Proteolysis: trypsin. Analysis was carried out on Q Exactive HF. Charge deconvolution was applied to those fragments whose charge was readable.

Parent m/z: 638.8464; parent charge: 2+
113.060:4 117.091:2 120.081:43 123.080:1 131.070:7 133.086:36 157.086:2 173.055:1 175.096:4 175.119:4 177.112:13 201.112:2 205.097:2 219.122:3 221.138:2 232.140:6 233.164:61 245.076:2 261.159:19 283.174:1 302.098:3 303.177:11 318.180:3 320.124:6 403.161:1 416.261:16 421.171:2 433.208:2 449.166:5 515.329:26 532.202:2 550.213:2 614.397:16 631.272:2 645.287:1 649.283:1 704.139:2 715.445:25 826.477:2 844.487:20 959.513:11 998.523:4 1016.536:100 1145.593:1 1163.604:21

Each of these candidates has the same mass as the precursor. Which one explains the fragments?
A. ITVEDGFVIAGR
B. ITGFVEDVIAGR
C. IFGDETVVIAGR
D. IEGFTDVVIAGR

IFGDETVVIAGR, labeled C.

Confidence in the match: firm, 99%
Fragment matches:
  120.08 imm(F)
  173.06 internal-GD
  175.12 y_1
  205.10 internal-FG
  232.14 y_2
  233.16 a_2
  245.08 internal-DE
  261.16 b_2
  302.10 internal-GDE
  303.18 y_3
  318.18 b_3
  320.12 internal-FGD
  416.26 y_4
  433.21 b_4
  449.17 internal-FGDE
  515.33 y_5
  614.40 y_6
  645.29 b_6-H2O
  715.45 y_7
  826.48 y_8-H2O
  844.49 y_8
  959.51 y_9
  998.52 y_10-H2O
  1016.54 y_10
  1145.59 y_11-H2O
  1163.60 y_11